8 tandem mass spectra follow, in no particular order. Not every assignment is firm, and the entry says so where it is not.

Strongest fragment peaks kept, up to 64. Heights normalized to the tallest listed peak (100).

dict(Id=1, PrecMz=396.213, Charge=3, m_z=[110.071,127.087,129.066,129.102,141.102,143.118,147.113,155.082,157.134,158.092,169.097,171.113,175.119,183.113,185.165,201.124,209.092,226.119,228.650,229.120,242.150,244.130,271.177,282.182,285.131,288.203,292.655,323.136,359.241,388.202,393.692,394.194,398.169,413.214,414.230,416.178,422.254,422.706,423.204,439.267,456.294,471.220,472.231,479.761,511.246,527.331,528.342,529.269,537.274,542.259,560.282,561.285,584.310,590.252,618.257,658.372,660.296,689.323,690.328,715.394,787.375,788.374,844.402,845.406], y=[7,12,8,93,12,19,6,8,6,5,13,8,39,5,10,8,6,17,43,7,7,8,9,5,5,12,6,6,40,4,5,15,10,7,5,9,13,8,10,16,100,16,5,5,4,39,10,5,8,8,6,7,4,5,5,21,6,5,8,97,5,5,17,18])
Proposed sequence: IDDKGMAPALR [99%]
Fragment ions: 456.294 (y4); 715.394 (y7); 228.650 (y4^2+); 359.241 (y3); 175.119 (y1); 527.331 (y5); 658.372 (y6); 439.267 (y4-NH3); 169.097 (internal AP); 141.102 (internal AP-CO); 288.203 (y2); 416.178 (internal DDKG); 271.177 (y2-NH3); 201.124 (a2); 537.274 (y10^2+); 244.130 (internal DK); 229.120 (b2); 282.182 (internal PAL); 479.761 (y9^2+); 158.092 (y1-NH3); 511.246 (b5-H2O); 388.202 (internal KGMA)

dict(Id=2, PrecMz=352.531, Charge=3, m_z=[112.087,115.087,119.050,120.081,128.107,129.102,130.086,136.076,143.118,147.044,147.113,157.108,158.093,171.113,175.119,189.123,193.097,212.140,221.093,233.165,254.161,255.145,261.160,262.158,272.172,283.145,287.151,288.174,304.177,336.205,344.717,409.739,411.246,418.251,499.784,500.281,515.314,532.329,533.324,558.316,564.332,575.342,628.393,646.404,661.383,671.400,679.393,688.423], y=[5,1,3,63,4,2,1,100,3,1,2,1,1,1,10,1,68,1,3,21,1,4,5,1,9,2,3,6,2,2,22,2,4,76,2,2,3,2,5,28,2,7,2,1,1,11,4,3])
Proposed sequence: GYFLFRPR [99%]
Fragment ions: 136.076 (imm Y); 418.251 (y6^2+); 193.097 (a2); 120.081 (imm F); 558.316 (y4-NH3); 344.717 (y5^2+); 233.165 (internal FL-CO); 671.400 (y5-NH3); 175.119 (y1); 272.172 (y2); 575.342 (y4); 288.174 (y4^2+); 261.160 (internal FL); 112.087 (imm R-NH3); 255.145 (y2-NH3); 411.246 (y3-NH3); 221.093 (b2); 688.423 (y5); 409.739 (y6-NH3^2+); 564.332 (internal FLFR); 500.281 (y7^2+ isotope); 499.784 (y7^2+); 336.205 (y5-NH3^2+); 304.177 (internal FR); 158.093 (y1-NH3); 254.161 (y2-H2O); 157.108 (y1-H2O)

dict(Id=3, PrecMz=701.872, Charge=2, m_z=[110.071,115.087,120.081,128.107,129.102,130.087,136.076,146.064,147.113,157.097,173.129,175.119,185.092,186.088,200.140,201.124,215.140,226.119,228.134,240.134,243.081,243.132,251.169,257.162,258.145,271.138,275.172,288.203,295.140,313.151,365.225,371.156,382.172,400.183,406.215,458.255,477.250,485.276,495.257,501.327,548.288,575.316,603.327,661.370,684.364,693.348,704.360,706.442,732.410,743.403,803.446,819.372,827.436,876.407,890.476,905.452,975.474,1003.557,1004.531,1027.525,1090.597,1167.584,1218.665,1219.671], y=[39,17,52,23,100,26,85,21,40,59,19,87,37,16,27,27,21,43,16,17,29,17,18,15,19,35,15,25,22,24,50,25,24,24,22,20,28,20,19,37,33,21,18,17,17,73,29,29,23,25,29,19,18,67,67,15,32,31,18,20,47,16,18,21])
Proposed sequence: SPQSLSAAIAAMQK [99%]
Fragment ions: 129.102 (y1-H2O); 890.476 (y9); 157.097 (a2); 1090.597 (y11); 147.113 (y1); 185.092 (b2); 548.288 (y5); 1003.557 (y10); 803.446 (y8); 477.250 (y4); 130.087 (y1-NH3); 382.172 (b4-H2O); 313.151 (b3); 400.183 (b4); 732.410 (y7); 406.215 (y3); 295.140 (b3-H2O); 1219.671 (y12 isotope); 258.145 (y2-NH3); 495.257 (b5-H2O); 1218.665 (y12); 661.370 (y6); 257.162 (y2-H2O); 275.172 (y2)

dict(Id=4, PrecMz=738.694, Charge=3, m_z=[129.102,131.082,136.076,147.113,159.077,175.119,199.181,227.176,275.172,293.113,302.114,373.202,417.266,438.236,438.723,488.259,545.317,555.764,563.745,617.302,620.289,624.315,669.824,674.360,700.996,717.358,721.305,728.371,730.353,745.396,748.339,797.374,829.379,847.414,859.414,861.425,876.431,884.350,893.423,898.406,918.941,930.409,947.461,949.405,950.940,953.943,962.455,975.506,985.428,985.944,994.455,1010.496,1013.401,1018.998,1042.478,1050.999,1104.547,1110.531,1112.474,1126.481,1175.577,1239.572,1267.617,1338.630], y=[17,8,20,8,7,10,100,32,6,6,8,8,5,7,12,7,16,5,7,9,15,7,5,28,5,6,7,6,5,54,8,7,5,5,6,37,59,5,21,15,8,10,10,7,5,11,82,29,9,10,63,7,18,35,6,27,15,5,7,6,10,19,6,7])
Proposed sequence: ILSDM(ox)RSQYEVMAEQNRK [99%]
Fragment ions: 199.181 (a2); 962.455 (y16-CH4SO^2+); 994.455 (y16^2+); 876.431 (y7); 745.396 (y6); 861.425 (y14-CH4SO^2+); 1018.998 (y17-CH4SO^2+); 227.176 (b2); 975.506 (y8); 674.360 (y5); 1050.999 (y17^2+); 893.423 (y14^2+); 136.076 (imm Y); 1239.572 (b10); 129.102 (y1-H2O); 545.317 (y4); 620.289 (b10^2+); 1104.547 (y9); 438.723 (y7^2+); 947.461 (b8); 985.944 (y16-NH3^2+); 1175.577 (b10-CH4SO); 373.202 (y6^2+); 147.113 (y1); 918.941 (y15-CH4SO^2+); 488.259 (y8^2+); 1338.630 (b11); 859.414 (y7-NH3); 717.358 (prec-CH4SO^3+); 293.113 (internal YE); 728.371 (y6-NH3); 1042.478 (y17-NH3^2+); 1267.617 (y10); 669.824 (b11^2+); 555.764 (b9^2+); 1110.531 (b9); 950.940 (y15^2+); 700.996 (y17^3+)

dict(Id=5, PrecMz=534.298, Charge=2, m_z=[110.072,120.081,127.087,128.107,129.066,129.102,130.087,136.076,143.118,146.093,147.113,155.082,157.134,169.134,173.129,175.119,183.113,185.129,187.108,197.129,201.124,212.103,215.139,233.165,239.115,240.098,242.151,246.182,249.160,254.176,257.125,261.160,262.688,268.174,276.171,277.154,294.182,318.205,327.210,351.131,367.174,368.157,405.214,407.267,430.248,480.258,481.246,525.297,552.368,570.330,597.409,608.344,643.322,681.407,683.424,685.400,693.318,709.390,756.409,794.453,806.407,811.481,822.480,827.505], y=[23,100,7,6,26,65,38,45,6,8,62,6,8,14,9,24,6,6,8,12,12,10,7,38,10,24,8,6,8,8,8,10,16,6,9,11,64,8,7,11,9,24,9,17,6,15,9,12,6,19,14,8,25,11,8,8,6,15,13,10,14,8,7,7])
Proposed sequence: QQQLYIFK [99%]
Fragment ions: 120.081 (imm F); 129.102 (y1-H2O); 294.182 (y2); 147.113 (y1); 136.076 (imm Y); 233.165 (internal IF-CO); 130.087 (y1-NH3); 643.322 (b5-H2O); 368.157 (b3-NH3); 240.098 (b2-NH3); 570.330 (y4); 407.267 (y3); 480.258 (b4-H2O); 756.409 (b6-H2O); 525.297 (prec-H2O^2+); 277.154 (y2-NH3); 239.115 (b2-H2O); 261.160 (internal IF); 794.453 (y6-NH3); 276.171 (y2-H2O); 367.174 (b3-H2O); 481.246 (b4-NH3); 405.214 (internal QLY); 811.481 (y6); 242.151 (internal QL); 257.125 (b2)

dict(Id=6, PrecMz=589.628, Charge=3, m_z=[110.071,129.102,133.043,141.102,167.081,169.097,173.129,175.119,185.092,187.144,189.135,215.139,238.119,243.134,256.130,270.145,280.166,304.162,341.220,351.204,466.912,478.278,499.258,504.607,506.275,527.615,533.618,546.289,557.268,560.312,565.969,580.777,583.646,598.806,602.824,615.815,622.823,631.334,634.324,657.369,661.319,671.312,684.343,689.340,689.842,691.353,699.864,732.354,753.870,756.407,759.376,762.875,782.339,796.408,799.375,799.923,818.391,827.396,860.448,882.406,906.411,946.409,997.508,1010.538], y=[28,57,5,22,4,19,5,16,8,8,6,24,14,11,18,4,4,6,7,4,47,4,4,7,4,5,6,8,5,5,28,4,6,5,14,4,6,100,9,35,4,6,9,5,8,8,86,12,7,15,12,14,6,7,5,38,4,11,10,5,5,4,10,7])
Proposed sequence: LEEQAAQHKADIEER [99%]
Fragment ions: 110.071 (imm H); 215.139 (a2); 175.119 (y1); 762.875 (y13^2+); 732.354 (y6); 243.134 (b2); 827.396 (y14^2+); 860.448 (y7); 997.508 (y8); 634.324 (y11^2+); 546.289 (y4); 689.842 (y12-NH3^2+); 753.870 (y13-H2O^2+); 304.162 (y2); 598.806 (y10^2+); 499.258 (y8^2+); 661.319 (y5); 818.391 (y14-H2O^2+)

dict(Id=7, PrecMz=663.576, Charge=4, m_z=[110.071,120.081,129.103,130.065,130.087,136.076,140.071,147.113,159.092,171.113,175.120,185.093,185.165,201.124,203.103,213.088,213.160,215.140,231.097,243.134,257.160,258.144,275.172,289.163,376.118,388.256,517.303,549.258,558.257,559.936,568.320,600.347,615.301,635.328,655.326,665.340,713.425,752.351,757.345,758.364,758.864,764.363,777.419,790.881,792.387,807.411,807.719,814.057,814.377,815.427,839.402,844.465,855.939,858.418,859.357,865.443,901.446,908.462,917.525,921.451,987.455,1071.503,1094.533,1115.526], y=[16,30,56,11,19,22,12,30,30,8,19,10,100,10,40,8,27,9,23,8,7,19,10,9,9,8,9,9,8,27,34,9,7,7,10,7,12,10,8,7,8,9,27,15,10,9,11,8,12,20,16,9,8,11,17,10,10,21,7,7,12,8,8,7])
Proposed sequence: VIETNRENDKQETWMLM(ox)ELQK [90%]
Fragment ions: 185.165 (a2); 129.103 (y1-H2O); 159.092 (imm W); 147.113 (y1); 777.419 (y6); 213.160 (b2); 908.462 (y7); 130.087 (y1-NH3); 258.144 (y2-NH3); 839.402 (y13-H2O^2+); 713.425 (y6-CH4SO); 275.172 (y2); 655.326 (b11-H2O^2+); 844.465 (y7-CH4SO); 517.303 (y4); 1071.503 (b9); 1094.533 (y8); 388.256 (y3); 257.160 (y2-H2O)

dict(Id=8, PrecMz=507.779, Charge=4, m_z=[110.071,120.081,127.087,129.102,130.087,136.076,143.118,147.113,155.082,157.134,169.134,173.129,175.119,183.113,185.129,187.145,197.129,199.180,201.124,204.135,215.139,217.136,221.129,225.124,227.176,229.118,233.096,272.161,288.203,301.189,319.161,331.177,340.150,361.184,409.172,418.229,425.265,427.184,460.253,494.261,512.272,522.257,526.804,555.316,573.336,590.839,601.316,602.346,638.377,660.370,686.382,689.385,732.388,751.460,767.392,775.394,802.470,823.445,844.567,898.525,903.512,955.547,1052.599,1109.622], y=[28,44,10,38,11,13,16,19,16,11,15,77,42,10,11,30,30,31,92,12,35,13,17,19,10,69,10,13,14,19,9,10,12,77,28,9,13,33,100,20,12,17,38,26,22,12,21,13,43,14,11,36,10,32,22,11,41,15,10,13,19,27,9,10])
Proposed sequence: IIMEEVVKLEKDPDLEK [60%] / another sequence or form [40%]
Fragment ions: 129.102 (y1-H2O); 199.180 (a2); 601.316 (y5); 147.113 (y1); 130.087 (y1-NH3); 227.176 (b2)

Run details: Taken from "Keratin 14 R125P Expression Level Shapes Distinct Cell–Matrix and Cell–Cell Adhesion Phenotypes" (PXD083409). The biological source of the sample is Homo sapiens. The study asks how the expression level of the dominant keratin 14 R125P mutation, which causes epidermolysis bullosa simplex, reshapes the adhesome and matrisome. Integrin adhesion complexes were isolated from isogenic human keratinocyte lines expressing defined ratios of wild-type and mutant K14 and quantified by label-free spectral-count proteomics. Experimental condition: material: integrin adhesion complexes from keratinocytes; time: 72 h culture; extract: DTBP-crosslinked integrin adhesion complex isolation, in-gel trypsin digestion. Protein digestion was performed with trypsin. The instrument in this experiment was Q Exactive HF.